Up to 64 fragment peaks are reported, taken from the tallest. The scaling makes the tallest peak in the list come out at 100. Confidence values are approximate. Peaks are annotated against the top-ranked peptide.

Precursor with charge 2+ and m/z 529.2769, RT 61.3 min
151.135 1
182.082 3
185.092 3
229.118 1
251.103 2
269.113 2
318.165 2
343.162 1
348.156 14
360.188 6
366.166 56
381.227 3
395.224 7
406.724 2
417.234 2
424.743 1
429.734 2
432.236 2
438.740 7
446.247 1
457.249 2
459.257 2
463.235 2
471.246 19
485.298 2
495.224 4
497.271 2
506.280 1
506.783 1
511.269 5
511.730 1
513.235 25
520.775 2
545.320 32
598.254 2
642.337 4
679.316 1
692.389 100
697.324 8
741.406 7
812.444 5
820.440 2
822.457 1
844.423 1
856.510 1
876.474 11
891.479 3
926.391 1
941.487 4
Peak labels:
182.082,y1 +Y
269.113,y2 +S
366.166,y3 +P
513.235,y4 +F
844.423,y7 +AFI
432.236,b4
545.320,b5 +I
692.389,b6 +F
395.224,b7++ +P
876.474,b8 +S
438.740,b8++
251.103,y2-H2O
348.156,y3-H2O
495.224,y4-H2O
429.734,b8-H2O++
185.092,int PS
Leading candidate: GRAFIFPSY, 99%
Formula: C52H72N12O12
Calculated monoisotopic mass: 1056.5393 Da
Matched intensity: 73%
Bond coverage: 6 of 8
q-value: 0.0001
Source protein: Zinc finger protein 564 (ZNF564, Q8TBZ8)
Location: 315-323
Protein's organism: Homo sapiens
Residues whose order the peaks leave open: G1-R2, A3-F4

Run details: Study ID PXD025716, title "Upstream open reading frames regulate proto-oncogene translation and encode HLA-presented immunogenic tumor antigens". Sample source (organism): Homo sapiens. Conditions of this sample: material: CD34-enriched hematopoietic progenitor cells from mobilized blood; clinical group: benign (no hematological malignancy); extract: HLA class I peptides (W6/32 immunoaffinity); method: nano-LC-MS/MS, Orbitrap Fusion Lumos, CID, positive. Measurement was carried out with no protease digestion. The spectra were recorded with CID fragmentation.